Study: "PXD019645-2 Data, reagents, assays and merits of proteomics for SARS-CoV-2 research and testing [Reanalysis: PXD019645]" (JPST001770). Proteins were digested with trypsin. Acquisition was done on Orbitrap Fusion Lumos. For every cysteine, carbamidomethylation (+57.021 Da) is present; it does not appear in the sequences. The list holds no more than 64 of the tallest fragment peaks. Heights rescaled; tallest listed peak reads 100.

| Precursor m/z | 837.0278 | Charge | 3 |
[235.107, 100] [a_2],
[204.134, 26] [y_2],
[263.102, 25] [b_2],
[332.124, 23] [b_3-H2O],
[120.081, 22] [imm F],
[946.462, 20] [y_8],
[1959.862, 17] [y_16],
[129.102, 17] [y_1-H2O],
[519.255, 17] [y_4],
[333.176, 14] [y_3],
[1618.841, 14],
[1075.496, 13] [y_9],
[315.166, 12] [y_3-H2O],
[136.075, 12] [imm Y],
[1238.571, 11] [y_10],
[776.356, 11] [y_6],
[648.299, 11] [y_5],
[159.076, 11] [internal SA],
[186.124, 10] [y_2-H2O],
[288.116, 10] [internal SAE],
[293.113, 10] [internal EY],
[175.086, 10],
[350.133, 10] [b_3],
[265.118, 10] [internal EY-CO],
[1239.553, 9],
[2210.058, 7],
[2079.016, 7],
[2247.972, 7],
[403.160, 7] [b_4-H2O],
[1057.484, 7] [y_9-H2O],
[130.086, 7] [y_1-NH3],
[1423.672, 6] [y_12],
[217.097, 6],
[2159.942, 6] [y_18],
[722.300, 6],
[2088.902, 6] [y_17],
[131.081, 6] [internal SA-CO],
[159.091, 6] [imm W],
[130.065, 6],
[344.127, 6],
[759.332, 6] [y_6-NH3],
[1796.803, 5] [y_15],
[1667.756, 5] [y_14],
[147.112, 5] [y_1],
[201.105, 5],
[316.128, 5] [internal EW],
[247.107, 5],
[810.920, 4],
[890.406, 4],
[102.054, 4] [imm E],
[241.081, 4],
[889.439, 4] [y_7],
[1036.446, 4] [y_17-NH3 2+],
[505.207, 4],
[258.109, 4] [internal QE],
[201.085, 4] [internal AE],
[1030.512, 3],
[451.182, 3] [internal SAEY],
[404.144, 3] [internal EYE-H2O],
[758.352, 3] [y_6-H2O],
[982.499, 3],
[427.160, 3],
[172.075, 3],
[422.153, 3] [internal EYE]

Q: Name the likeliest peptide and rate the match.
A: DFSAEYEEDGKYEGLQEWEGK
Match probability: 0.99
Alternatives: nothing close

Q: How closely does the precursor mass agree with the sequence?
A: The mass error is +0.4 ppm, as the calculated m/z is 837.0274.

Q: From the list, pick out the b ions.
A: b2 and b3.

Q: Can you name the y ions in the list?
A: y1, y2, y3, y4, y5, y6, y7, y8, y9, y10, y12, y14, y15, y16, y17 and y18.